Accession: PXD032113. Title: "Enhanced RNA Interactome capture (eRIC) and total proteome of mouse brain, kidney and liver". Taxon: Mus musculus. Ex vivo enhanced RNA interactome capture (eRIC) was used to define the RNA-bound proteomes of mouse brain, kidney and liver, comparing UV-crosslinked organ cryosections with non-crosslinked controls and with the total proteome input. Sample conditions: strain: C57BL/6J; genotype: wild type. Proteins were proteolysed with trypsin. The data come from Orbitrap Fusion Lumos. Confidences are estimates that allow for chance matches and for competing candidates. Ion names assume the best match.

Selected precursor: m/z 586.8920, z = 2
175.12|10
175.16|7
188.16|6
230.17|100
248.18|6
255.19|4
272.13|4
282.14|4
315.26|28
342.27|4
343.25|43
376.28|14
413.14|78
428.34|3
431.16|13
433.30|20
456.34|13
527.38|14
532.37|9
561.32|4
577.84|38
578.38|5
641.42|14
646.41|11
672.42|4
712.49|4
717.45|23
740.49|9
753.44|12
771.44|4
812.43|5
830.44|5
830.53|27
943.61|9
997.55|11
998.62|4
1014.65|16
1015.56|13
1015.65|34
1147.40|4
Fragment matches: 376.28 -> y(1) +K(tmt), 433.30 -> y(2) +G, 532.37 -> y(3) +V, 646.41 -> y(4) +N, 717.45 -> y(5) +A, 830.53 -> y(6) +I, 343.25 -> b(1) +(tmt)-I, 456.34 -> b(2) +I, 527.38 -> b(3) +A, 641.42 -> b(4) +N, 740.49 -> b(5) +V, 315.26 -> a(1), 428.34 -> a(2), 712.49 -> a(5), 578.38 -> precursor-NH3(2+), 230.17 -> whole tag
Top hit: (tmt)-IIANVGK(tmt) (high, 99%)
Chemical formula: C48[13C]8H99N11[15N]2O13
Precursor mass error: +0.0 ppm
Bonds covered: 6 of 6
Protein: Protein mono-ADP-ribosyltransferase PARP9 (Parp9, Q8CAS9)
Protein's organism: Mus musculus